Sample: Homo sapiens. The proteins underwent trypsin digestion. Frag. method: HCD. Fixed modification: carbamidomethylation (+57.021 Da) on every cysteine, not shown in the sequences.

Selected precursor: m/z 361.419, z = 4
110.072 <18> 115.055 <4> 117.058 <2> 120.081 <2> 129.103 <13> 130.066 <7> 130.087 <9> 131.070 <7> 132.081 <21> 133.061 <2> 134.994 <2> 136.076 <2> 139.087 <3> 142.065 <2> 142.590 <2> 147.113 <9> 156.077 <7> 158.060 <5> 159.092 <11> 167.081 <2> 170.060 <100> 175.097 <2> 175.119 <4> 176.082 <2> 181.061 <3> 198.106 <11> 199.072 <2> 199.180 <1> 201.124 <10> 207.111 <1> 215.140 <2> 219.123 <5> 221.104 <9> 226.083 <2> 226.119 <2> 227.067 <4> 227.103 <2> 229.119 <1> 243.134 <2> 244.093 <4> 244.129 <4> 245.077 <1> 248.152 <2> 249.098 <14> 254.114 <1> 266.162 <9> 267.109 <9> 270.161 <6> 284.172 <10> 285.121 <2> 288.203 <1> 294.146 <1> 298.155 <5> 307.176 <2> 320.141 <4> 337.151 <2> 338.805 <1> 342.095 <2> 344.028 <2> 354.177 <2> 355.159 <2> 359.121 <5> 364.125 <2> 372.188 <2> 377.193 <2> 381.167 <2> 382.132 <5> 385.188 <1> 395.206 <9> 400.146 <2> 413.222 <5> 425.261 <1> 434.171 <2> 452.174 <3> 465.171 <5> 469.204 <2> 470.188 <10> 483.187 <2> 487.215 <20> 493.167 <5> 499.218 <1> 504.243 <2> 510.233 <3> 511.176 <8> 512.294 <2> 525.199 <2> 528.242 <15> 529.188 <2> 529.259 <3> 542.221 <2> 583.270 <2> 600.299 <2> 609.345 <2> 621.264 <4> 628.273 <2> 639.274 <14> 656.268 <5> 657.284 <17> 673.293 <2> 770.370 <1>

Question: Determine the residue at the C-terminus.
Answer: K, that is, lysine.

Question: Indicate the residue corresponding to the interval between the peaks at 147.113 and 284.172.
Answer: Delta = 137.059; match: histidine (H) (residue mass 137.059).

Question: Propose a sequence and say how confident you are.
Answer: WKDQDIEDEHK
Certainty: 99%

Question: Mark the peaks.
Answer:
* 147.113 = y1 +K
* 284.172 = y2 +H
* 142.590 = y2^2
* 207.111 = y3^2 +E
* 528.242 = y4 +D
* 657.284 = y5 +E
* 770.370 = y6 +I
* 673.293 = b5
* 337.151 = b5^2
* 129.103 = y1-H2O
* 130.087 = y1-NH3
* 266.162 = y2-H2O
* 395.206 = y3-H2O
* 198.106 = y3-H2O^2
* 510.233 = y4-H2O
* 639.274 = y5-H2O
* 320.141 = y5-H2O^2
* 298.155 = b2-NH3
* 656.268 = b5-NH3
* 359.121 = int DQD
* 372.188 = int KDQ
* 487.215 = int KDQD
* 511.176 = int EDEH
* 110.072 = imm(H)
* 159.092 = imm(W)

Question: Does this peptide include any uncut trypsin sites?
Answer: Missed after K2; count 1.

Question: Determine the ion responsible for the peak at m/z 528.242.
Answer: The peak at m/z 528.242 is y4: the last 4 residues (DEHK), charge 1+.

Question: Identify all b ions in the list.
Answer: b5.

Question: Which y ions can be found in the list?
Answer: y1, y2, y3, y4, y5 and y6.